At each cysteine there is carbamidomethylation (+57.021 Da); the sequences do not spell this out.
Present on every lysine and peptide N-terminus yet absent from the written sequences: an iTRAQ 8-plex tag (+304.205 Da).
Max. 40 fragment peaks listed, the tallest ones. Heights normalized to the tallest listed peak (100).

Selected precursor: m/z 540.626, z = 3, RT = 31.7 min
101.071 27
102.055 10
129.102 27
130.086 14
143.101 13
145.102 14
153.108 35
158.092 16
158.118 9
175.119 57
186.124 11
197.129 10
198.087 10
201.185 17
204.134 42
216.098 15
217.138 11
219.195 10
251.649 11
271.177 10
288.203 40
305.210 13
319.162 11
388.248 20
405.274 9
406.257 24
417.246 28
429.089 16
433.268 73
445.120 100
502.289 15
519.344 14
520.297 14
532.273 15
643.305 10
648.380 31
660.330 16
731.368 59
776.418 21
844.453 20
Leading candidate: QSQQIAQDELR, secure
Theoretical neutral mass: 1618.8582 Da | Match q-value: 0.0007 | From protein: Vacuolar protein sorting-associated protein 11 homolog (Vps11, D3ZTB4) | Measured neutral mass: 1618.856 Da | Residues whose order the peaks leave open: S2-Q4
Fragment ions: 433.27 b1 | 731.37 y6 | 175.12 y1 | 288.20 y2 | 417.25 y3 | 101.07 immonium Q | 776.42 b4 | 844.45 y7 | 158.09 y1-NH3 | 660.33 y5 | 532.27 y4 | 502.29 b2-H2O | 216.10 internal-SQ | 305.21 intact tag | 102.06 immonium E | 643.31 y5-NH3 | 271.18 y2-NH3 | 198.09 internal-SQ-H2O | 405.27 a1

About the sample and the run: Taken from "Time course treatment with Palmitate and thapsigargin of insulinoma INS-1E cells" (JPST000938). Organism of origin: Rattus rattus. Experimental condition: material: INS-1E insulinoma cells; strain: INS-1E. Protease: trypsin. Instrument used: LTQ Orbitrap Velos. Fragmentation used: HCD.